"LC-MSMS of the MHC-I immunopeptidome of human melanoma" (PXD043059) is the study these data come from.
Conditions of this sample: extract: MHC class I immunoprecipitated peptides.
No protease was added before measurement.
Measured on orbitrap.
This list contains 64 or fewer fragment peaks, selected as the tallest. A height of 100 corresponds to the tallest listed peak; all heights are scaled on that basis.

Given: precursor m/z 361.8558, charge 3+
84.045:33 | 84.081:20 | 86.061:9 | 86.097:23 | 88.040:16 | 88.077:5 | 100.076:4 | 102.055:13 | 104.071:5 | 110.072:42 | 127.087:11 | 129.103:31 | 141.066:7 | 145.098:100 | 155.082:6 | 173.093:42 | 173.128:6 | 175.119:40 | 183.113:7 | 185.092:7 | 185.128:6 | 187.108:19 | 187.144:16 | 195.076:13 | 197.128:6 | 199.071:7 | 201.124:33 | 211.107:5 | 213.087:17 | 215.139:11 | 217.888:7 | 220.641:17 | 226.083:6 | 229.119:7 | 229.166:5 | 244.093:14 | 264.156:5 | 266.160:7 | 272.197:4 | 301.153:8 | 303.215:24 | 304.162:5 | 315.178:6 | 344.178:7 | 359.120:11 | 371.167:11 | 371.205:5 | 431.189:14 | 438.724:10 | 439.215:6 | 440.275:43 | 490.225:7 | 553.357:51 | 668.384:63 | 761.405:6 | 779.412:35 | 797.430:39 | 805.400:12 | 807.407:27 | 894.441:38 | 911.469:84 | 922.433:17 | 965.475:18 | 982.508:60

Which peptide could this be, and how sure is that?
TANEDIHKR
Certainty: secure

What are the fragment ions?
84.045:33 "immonium E-H2O" | 84.081:20 "immonium K-NH3" | 86.061:9 "none" | 86.097:23 "immonium L/I" | 88.040:16 "immonium D" | 88.077:5 "none" | 100.076:4 "none" | 102.055:13 "immonium E" | 104.071:5 "none" | 110.072:42 "immonium H" | 127.087:11 "none" | 129.103:31 "none" | 141.066:7 "none" | 145.098:100 "a2" | 155.082:6 "b2-H2O" | 173.093:42 "b2" | 173.128:6 "none" | 175.119:40 "y1" | 183.113:7 "none" | 185.092:7 "none" | 185.128:6 "none" | 187.108:19 "none" | 187.144:16 "none" | 195.076:13 "none" | 197.128:6 "none" | 199.071:7 "none" | 201.124:33 "int(DI-CO)" | 211.107:5 "none" | 213.087:17 "none" | 215.139:11 "none" | 217.888:7 "none" | 220.641:17 "y3^2" | 226.083:6 "int(NE-H2O)" | 229.119:7 "int(DI)" | 229.166:5 "none" | 244.093:14 "int(NE)" | 264.156:5 "none" | 266.160:7 "int(HK)" | 272.197:4 "none" | 301.153:8 "none" | 303.215:24 "y2" | 304.162:5 "none" | 315.178:6 "none" | 344.178:7 "none" | 359.120:11 "int(NED)" | 371.167:11 "none" | 371.205:5 "none" | 431.189:14 "none" | 438.724:10 "none" | 439.215:6 "none" | 440.275:43 "y3" | 490.225:7 "none" | 553.357:51 "y4" | 668.384:63 "y5" | 761.405:6 "none" | 779.412:35 "y6-H2O" | 797.430:39 "y6" | 805.400:12 "none" | 807.407:27 "none" | 894.441:38 "y7-NH3" | 911.469:84 "y7" | 922.433:17 "none" | 965.475:18 "y8-NH3" | 982.508:60 "y8"

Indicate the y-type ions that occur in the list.
y1, y2, y3, y4, y5, y6, y7 and y8.

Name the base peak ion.
Identity of m/z 145.098: a2 - the first 2 residues (TA), charge 1+, minus CO.